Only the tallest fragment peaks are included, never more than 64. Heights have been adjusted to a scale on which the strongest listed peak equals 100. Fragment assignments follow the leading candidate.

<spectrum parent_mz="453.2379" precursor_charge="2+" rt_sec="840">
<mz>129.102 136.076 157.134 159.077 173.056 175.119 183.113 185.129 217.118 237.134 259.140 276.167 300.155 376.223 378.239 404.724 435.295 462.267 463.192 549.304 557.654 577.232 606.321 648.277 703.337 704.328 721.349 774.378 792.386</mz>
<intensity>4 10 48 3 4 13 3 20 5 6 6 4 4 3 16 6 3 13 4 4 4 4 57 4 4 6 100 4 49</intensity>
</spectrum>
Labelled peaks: {"157.134": "a2", "173.056": "internal-DG", "175.119": "y1", "185.129": "b2", "259.140": "y2-NH3", "276.167": "y2", "300.155": "b3", "462.267": "y4", "549.304": "y5", "606.321": "y6", "703.337": "y7-H2O", "704.328": "y7-NH3", "721.349": "y7", "774.378": "y8-H2O", "792.386": "y8"}
Interpretation: LADGSSVTR - near certain, 99%
Mods: none
Calculated mass: 904.4614 Da
Intensity explained: 82%
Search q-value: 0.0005
Cleavage: one end was not made by the enzyme

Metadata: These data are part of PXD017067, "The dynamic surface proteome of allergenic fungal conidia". Live conidia washed in ammonium bicarbonate, shaved with trypsin for 5 min, filtered and dried; secreted proteins purified by C4 SPE and digested. Nano-RSLC C18 reversed-phase, Q Exactive Plus/HF, positive mode, Top10 DDA with HCD. The sample: material: resting conidia. The sample was digested using trypsin.